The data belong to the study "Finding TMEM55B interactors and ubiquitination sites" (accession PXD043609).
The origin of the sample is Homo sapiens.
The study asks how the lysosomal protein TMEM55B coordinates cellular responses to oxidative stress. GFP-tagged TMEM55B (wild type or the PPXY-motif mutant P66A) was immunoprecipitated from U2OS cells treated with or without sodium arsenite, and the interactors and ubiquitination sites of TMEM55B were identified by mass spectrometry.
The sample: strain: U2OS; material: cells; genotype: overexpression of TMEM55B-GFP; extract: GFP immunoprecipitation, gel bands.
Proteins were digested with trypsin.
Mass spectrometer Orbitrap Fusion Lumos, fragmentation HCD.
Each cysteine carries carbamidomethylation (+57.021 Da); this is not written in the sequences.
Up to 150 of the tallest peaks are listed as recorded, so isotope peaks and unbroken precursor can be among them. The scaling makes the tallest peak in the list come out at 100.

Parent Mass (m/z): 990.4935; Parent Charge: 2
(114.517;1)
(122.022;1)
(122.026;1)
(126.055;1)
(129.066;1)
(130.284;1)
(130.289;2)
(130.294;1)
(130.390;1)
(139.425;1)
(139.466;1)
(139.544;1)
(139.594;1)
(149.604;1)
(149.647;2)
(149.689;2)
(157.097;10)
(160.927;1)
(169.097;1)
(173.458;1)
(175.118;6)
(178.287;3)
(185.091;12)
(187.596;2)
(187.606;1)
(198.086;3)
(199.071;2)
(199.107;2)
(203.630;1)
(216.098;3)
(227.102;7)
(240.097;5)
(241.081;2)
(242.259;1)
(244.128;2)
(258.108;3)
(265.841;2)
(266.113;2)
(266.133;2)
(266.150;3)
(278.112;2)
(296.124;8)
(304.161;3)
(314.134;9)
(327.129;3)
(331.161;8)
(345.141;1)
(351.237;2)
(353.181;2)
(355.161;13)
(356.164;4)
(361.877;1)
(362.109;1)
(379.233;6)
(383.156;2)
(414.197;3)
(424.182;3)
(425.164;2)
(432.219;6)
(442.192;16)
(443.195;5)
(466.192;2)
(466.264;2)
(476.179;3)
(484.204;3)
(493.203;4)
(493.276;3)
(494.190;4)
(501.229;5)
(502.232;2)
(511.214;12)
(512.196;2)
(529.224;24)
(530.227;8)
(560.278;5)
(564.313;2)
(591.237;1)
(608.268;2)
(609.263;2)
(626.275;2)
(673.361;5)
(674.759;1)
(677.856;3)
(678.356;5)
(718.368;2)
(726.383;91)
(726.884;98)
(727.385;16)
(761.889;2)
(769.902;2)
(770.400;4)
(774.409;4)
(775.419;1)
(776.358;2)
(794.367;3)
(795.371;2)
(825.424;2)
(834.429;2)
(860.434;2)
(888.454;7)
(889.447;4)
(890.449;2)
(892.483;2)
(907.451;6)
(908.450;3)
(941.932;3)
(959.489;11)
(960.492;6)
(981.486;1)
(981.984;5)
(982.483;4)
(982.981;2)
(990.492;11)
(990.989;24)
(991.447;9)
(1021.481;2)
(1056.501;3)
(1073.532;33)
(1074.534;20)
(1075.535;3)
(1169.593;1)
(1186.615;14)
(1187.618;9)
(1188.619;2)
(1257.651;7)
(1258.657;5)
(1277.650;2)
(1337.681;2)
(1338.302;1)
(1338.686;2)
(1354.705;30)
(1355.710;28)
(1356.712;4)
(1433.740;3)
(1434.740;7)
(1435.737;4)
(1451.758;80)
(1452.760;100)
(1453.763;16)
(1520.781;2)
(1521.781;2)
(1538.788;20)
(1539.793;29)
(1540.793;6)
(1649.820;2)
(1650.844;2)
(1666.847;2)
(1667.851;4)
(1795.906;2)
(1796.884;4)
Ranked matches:
1. SPEQSPPAINANTLQQER	0.99
PTMs: none
Molecular formula: C82H134N26O31
Bonds covered: 16 of 17
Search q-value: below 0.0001
Source protein: Lysosomal cholesterol signaling protein (GPR155, Q7Z3F1)
Protein's organism: Homo sapiens
Measured neutral mass: 1978.972 Da
Ions assigned: 157.10 -> a2, 169.10 -> int PA, 175.12 -> y1, 185.09 -> b2, 198.09 -> int QS-18, 199.11 -> int PE-28, 216.10 -> int QS, 227.10 -> int PE, 240.10 -> int EQ-18, 258.11 -> int EQ, 266.15 -> int PPA, 296.12 -> b3-18, 304.16 -> y2, 314.13 -> b3, 327.13 -> int EQS-18, 345.14 -> int EQS, 353.18 -> int SPPA, 355.16 -> int PEQ, 356.16 -> int PEQ iso1, 379.23 -> int PPAI, 414.20 -> a4, 424.18 -> b4-18, 425.16 -> b4-17, 432.22 -> y3, 442.19 -> b4, 443.20 -> b4 iso1, 493.28 -> int PPAIN, 501.23 -> a5, 502.23 -> a5 iso1, 511.21 -> b5-18, 512.20 -> b5-17, 529.22 -> b5, 530.23 -> b5 iso1, 560.28 -> y4, 564.31 -> int PPAINA, 608.27 -> b6-18, 626.28 -> b6, 673.36 -> y5, 677.86 -> y12^2, 726.38 -> y13^2, 726.88 -> y13^2 iso1, 727.39 -> y13^2 iso2, 769.90 -> y14^2, 774.41 -> y6, 776.36 -> b8-18, 794.37 -> b8, 795.37 -> b8 iso1, 888.45 -> y7, 907.45 -> b9, 908.45 -> b9 iso1, 959.49 -> y8, 960.49 -> y8 iso1, 981.49 -> p-18^2, 981.98 -> p-17^2, 982.48 -> p-17^2 iso1, 982.98 -> p-17^2 iso2, 990.49 -> p^2, 990.99 -> p^2 iso1, 1056.50 -> y9-17, 1073.53 -> y9, 1074.53 -> y9 iso1, 1075.54 -> y9 iso2, 1169.59 -> y10-17, 1186.62 -> y10, 1187.62 -> y10 iso1, 1188.62 -> y10 iso2, 1257.65 -> y11, 1258.66 -> y11 iso1, 1337.68 -> y12-17, 1338.69 -> y12-17 iso1, 1354.71 -> y12, 1355.71 -> y12 iso1, 1356.71 -> y12 iso2, 1433.74 -> y13-18, 1434.74 -> y13-17, 1435.74 -> y13-17 iso1, 1451.76 -> y13, 1452.76 -> y13 iso1, 1453.76 -> y13 iso2, 1520.78 -> y14-18, 1521.78 -> y14-18 iso1, 1538.79 -> y14, 1539.79 -> y14 iso1, 1540.79 -> y14 iso2, 1649.82 -> y15-17, 1666.85 -> y15, 1667.85 -> y15 iso1, 1795.91 -> y16